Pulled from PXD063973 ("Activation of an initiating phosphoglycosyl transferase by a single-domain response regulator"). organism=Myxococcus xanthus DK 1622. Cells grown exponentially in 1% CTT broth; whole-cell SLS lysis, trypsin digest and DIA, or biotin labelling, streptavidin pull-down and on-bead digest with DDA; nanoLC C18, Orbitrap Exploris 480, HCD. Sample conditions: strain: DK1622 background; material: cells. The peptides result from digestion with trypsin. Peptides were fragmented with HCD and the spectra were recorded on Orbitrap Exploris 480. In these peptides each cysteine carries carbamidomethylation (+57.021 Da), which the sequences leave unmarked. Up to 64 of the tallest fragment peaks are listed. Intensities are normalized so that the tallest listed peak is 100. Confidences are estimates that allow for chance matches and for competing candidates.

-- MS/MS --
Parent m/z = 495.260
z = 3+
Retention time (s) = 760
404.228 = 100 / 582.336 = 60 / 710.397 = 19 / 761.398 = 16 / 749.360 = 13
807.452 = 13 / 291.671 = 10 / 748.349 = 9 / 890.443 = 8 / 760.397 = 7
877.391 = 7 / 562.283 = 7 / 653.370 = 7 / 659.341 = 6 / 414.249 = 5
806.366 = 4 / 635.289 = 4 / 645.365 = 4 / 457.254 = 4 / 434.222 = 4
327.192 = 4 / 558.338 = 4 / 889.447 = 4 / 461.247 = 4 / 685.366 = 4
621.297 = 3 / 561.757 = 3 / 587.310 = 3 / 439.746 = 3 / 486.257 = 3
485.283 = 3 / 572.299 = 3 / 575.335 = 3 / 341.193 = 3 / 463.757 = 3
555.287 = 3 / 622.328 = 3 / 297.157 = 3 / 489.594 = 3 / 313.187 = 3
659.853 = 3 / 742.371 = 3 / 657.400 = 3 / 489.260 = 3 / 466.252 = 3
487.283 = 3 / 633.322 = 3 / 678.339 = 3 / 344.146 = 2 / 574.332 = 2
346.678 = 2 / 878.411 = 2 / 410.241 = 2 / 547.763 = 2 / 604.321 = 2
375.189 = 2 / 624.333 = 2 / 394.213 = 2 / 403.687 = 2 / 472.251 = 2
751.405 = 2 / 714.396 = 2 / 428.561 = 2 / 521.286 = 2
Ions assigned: y3 +HGK 341.193, y5 +VD 555.287, y6(2+) +H 346.678, y7 +G 749.360, y7(2+) 375.189, y12(2+) 624.333, b5 521.286, b6 +T 622.328, b11(2+) 572.299, b6-H2O 604.321, precursor-H2O(3+) 489.260, precursor-NH3(3+) 489.594
Candidates, best first:
- HVNIGTIGHVDHGK [0.60]
Measured neutral mass: 1482.758 Da